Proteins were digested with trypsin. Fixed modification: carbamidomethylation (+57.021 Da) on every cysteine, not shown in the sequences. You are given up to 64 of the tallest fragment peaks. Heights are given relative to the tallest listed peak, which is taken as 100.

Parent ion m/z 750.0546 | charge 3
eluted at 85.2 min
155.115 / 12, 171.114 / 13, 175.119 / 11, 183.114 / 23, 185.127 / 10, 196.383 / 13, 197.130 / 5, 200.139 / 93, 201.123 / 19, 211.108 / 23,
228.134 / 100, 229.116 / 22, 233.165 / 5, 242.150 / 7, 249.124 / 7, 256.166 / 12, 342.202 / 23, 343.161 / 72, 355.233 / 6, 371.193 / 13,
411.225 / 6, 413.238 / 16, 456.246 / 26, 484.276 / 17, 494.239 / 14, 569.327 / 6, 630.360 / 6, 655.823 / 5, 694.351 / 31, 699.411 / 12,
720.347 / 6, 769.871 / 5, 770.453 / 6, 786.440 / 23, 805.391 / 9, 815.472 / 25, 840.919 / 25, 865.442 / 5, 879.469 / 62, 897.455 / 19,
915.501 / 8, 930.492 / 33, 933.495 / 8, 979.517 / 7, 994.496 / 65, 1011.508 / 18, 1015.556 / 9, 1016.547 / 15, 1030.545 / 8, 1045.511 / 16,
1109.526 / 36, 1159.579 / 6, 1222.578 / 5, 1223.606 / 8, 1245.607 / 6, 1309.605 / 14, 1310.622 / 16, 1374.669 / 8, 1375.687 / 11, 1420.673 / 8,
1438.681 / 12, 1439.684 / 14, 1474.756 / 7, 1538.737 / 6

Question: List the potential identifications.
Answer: NLDLLAAVESLDN(+0.98)GKSITM(+15.99)AR
Confidence in the match: 0.99

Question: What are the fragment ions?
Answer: 175.12: y1; 494.24: y4; 694.35: y6; 879.47: y8; 994.50: y9; 1109.53: y10; 1438.68: y13; 228.13: b2; 343.16: b3; 456.25: b4; 569.33: b5; 630.36: y6-CH4SO; 815.47: y8-CH4SO; 1420.67: y13-H2O; 211.11: b2-NH3; 200.14: a2; 171.11: internal-AV; 183.11: internal-SL-H2O; 185.13: internal-LA; 201.12: internal-SL; 229.12: internal-LD; 242.15: internal-AAV; 256.17: internal-LAA; 342.20: internal-LDL; 355.23: internal-LAAV; 371.19: internal-AAVE; 413.24: internal-DLLA; 1439.68: y13 iso1

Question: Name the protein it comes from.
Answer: Aldehyde dehydrogenase (SMACR_08869, A0A8S8ZEQ2), residues 97 to 117.

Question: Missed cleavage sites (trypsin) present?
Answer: 1 skipped, after K15.

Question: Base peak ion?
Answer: m/z 228.134 is labelled b2, which refers to the first 2 residues (NL), charge 1+.